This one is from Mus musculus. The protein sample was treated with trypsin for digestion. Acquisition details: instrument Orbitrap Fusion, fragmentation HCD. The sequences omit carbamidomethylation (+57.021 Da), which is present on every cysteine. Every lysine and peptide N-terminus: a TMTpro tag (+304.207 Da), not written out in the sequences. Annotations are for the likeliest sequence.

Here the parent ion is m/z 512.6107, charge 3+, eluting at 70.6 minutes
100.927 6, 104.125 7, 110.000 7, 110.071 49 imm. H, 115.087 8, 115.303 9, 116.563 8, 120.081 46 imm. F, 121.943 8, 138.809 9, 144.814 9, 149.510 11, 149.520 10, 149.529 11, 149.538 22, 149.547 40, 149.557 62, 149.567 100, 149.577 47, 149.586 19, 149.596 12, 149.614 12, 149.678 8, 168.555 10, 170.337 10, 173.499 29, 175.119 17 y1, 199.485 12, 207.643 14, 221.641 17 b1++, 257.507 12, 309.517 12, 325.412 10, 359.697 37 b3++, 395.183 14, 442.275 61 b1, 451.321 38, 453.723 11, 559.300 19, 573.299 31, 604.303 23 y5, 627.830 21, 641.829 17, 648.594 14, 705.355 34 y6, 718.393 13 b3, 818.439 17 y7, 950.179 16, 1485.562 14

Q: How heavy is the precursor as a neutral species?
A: 1534.810 Da, i.e. (m/z − 1.00728) × 3.

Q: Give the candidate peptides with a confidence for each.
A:
- HFEITQETAR | 0.98